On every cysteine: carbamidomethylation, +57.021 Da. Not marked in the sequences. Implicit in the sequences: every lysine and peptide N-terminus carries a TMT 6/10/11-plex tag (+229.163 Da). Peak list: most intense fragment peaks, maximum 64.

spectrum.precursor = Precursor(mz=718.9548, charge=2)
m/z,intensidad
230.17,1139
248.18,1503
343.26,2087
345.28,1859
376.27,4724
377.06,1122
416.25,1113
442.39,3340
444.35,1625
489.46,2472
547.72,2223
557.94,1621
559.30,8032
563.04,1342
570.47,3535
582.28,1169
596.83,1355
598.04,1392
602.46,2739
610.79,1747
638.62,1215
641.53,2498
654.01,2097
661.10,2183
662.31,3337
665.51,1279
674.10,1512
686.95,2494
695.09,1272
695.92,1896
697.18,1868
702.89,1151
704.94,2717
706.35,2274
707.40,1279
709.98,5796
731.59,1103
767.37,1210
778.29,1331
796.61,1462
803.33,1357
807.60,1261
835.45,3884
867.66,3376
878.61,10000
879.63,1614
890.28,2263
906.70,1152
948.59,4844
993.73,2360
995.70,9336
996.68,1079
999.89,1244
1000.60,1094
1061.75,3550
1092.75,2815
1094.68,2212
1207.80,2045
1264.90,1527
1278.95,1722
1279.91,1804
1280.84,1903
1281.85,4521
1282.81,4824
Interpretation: IVPAWAPPK [fairly high]
Modifications: only the fixed ones; Elemental formula: C65[13C]8H115N13[15N]2O14; Calculated monoisotopic mass: 1435.8957 Da; Precursor error: -0.5 ppm; Share of listed intensity explained: 27%; Bond coverage: 5 of 8; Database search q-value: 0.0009; Protein: Large ribosomal subunit protein mL45 (Mrpl45, Q9D0Q7); Residues: 265-273; Taxon: Mus musculus; Neutral mass: 1435.895 Da; Order taken from the database: P3-W5
Assignments: 343.26 [b1], 376.27 [y1], 442.39 [b2], 570.47 [y3], 641.53 [y4], 709.98 [precursor-H2O++], 796.61 [b5], 867.66 [b6], 995.70 [y7], 996.68 [y7 isotope], 1061.75 [b8], 1094.68 [y8]

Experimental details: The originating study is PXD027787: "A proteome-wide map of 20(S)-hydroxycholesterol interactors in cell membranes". The sample derives from Mus musculus. Conditions of this sample: strain: NIH3T3; material: cell lysate; extract: biotinylated 20(S)-hydroxycholesterol probe pulldown; method: TMT10plex labelling, real-time search. The digesting enzyme was trypsin. For these spectra the fragmentation method was CID. Low-resolution MS/MS; allow 0.5 m/z on fragment masses.